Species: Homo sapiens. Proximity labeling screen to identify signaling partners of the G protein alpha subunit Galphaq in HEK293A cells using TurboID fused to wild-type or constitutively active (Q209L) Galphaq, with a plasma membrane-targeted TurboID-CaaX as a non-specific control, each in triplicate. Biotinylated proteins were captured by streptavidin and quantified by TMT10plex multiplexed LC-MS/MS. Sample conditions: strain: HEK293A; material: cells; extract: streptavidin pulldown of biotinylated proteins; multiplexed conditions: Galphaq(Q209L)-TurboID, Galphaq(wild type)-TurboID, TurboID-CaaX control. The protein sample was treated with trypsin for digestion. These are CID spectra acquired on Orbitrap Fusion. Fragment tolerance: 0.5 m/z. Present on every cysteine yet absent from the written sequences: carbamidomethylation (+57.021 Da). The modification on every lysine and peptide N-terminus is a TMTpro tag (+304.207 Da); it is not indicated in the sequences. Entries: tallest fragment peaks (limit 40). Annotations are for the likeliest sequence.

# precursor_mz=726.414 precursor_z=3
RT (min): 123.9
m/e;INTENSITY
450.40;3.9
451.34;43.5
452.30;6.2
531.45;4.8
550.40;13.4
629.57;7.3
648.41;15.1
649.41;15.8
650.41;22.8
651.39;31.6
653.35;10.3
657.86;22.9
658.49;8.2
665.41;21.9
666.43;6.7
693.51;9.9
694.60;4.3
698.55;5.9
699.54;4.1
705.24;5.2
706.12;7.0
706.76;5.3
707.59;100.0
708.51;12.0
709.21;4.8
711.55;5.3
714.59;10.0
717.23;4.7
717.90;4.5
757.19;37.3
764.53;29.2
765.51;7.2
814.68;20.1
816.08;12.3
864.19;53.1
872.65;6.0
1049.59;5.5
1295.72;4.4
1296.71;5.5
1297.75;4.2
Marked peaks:
451.34 y1
550.40 y2
665.41 y3
764.53 y4
1049.59 y7
531.45 b2
629.57 b9++
657.86 b10++
707.59 b11++
757.19 b12++
814.68 b13++
864.19 b14++
648.41 y3-NH3
1296.71 b10-H2O
698.55 b11-H2O++
452.30 y1 isotope
666.43 y3 isotope
765.51 y4 isotope
1297.75 b10-H2O isotope
Leading candidate: LLGPQEEGEGVVDVK [very likely, 90%]
Calculated mass: 2176.2236 Da
Matched intensity: 68%
Backbone bonds with an ion: 8 of 14
From protein: Peroxisomal membrane protein PEX14 (PEX14, O75381)
Protein's organism: Homo sapiens
Measured neutral mass: 2176.220 Da
Peptide ends: one end was not made by the enzyme